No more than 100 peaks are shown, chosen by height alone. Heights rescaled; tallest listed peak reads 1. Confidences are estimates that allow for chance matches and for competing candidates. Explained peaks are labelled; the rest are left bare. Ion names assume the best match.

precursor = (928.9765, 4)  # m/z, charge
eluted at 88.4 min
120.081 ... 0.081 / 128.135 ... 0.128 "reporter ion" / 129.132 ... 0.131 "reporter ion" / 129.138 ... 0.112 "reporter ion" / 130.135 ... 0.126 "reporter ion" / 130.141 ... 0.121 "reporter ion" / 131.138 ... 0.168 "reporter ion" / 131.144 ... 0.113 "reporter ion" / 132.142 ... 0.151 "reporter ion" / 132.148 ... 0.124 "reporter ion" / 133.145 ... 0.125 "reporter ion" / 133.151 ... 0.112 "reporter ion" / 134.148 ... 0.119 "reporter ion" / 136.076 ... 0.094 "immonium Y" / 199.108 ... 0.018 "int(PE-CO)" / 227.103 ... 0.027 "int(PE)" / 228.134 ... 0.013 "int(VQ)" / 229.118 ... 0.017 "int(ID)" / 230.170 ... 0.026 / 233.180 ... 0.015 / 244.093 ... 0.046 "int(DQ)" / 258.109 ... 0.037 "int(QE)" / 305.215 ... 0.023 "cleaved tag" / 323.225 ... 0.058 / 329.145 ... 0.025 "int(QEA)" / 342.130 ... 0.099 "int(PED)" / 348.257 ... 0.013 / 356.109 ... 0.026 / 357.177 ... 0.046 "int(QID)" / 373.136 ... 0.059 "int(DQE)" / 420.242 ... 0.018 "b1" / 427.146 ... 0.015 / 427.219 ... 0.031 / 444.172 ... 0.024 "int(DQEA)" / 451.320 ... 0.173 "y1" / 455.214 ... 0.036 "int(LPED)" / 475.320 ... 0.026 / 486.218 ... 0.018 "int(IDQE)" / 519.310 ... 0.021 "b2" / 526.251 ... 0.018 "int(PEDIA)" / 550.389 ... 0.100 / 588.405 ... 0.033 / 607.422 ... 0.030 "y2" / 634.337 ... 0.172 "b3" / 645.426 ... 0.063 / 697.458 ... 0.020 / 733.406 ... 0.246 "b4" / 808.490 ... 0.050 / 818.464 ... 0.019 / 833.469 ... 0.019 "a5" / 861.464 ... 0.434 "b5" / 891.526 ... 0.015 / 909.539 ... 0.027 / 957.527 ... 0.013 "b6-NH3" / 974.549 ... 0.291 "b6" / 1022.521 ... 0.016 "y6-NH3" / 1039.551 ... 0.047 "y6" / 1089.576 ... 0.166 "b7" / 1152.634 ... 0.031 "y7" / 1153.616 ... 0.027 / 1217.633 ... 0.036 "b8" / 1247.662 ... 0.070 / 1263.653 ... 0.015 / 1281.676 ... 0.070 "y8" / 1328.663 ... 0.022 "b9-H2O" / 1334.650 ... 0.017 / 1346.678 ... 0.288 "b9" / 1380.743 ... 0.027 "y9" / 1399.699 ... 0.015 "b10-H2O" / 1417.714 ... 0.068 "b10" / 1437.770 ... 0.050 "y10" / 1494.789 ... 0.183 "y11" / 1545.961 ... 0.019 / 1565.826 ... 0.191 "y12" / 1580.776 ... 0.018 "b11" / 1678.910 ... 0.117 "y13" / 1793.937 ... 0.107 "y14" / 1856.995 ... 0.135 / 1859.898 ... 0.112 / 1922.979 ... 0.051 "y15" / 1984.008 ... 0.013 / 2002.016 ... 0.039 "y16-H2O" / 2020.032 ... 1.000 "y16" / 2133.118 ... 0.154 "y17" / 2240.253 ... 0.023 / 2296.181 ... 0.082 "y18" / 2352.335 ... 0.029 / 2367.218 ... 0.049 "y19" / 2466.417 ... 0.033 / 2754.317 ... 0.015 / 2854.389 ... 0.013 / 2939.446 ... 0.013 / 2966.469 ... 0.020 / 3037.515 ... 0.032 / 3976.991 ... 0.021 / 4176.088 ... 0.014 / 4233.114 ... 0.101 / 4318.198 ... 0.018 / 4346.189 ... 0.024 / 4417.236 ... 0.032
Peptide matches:
  (+304.21)-DVDVQIDQEAYLPEDIAGGVEIYN(-17.03)GDRK(+304.21): 70%
Measured neutral mass: 3711.877 Da

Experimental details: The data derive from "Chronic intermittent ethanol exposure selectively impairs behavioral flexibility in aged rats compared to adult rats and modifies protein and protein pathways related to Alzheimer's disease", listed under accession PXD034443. Sample species: Rattus norvegicus. Recorded for this sample: material: hippocampus; time: aged (70 weeks old at start); tmt mix: ethanol gavage and water gavage rats; fraction: 13. Cleavage enzyme: trypsin. For these measurements the instrument was Q Exactive HF.